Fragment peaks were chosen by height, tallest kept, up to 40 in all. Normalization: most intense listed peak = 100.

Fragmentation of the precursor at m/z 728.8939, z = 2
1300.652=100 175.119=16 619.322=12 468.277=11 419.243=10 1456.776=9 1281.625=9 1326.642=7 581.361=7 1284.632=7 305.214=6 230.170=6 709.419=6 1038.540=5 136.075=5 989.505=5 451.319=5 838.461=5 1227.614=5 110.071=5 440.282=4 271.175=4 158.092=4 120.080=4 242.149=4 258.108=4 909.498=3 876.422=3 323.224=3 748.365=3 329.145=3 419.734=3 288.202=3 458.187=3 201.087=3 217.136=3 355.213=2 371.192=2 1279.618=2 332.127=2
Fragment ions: y1 at 175.119, y5 at 619.322, b1 at 468.277, y3 at 419.243, precursor at 1456.776, b2 at 581.361, whole tag at 305.214, b3 at 709.419, b6 at 1038.540, Imm-Y at 136.075, y8 at 989.505, b4 at 838.461, a1 at 440.282, y2-NH3 at 271.175, y1-NH3 at 158.092, b5 at 909.498, y7 at 876.422, y6 at 748.365, QEA internal at 329.145, y2 at 288.202, QEAE internal at 458.187, IQE internal at 371.192, AEM internal at 332.127
Matches:
  (tmtpro)-YIQEAEMLR (confidence 99%)
Formula: C58[13C]7H106N14[15N]2O19S; Theoretical neutral mass: 1455.7716 Da; Precursor mass error: +1.1 ppm; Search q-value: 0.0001; Taxon: Mus musculus; Neutral mass: 1455.773 Da

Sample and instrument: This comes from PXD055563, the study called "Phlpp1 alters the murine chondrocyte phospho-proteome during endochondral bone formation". The sample originates from Mus musculus. Sample conditions: material: chondrocytes; extract: total protein (unenriched); fraction: 10. Digestion was done with trypsin. The instrument used was Orbitrap Fusion Lumos.